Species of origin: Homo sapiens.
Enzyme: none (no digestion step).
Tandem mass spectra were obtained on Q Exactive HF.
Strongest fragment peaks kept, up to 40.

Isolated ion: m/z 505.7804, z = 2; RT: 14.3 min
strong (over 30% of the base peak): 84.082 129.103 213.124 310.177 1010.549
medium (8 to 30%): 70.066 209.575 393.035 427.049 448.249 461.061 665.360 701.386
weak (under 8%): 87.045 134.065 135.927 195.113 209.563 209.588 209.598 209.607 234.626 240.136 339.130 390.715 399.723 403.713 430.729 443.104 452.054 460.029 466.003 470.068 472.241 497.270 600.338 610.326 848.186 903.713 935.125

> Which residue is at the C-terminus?
Proline [P].

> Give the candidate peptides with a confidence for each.
KEVDKTPPP 99%

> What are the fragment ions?
immonium P at 70.066 | immonium K-NH3 at 84.082 | y2-H2O at 195.113 | y2 at 213.124 | b2-H2O at 240.136 | y3 at 310.177 | b7-H2O²⁺ at 390.715 | b7²⁺ at 399.723 | b8²⁺ at 448.249 | b4 at 472.241 | precursor-NH3²⁺ at 497.270 | b5 at 600.338 | b6 at 701.386 | precursor at 1010.549

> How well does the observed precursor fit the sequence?
Expected m/z 505.7795; deviation +1.8 ppm.

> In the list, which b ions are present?
b4, b5, b6, b7 and b8.

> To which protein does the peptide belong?
Ankyrin repeat and SAM domain-containing protein 1A (ANKS1A, Q92625), residues 313 to 321.

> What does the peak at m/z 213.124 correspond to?
The peak at m/z 213.124 belongs to y2, i.e. the last 2 residues (PP), charge 1+.